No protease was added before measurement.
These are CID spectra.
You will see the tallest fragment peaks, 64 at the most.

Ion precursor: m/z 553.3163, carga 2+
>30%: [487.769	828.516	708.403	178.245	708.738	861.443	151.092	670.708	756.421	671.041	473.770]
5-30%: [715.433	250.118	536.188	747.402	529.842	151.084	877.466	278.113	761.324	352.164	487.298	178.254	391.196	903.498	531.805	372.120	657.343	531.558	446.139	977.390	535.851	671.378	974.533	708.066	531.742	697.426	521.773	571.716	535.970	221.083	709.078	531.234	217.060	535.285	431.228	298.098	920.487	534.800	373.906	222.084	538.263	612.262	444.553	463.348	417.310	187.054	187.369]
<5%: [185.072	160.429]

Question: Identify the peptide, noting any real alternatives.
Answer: NYIKDLNIL - 0.99

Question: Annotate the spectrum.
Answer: {"a2": 250.118, "b2": 278.113, "b3": 391.196, "b7++": 431.228, "b8++": 487.769, "y6-H2O": 697.426, "y6": 715.433, "b6": 747.402, "y7": 828.516, "b7": 861.443, "b8": 974.533}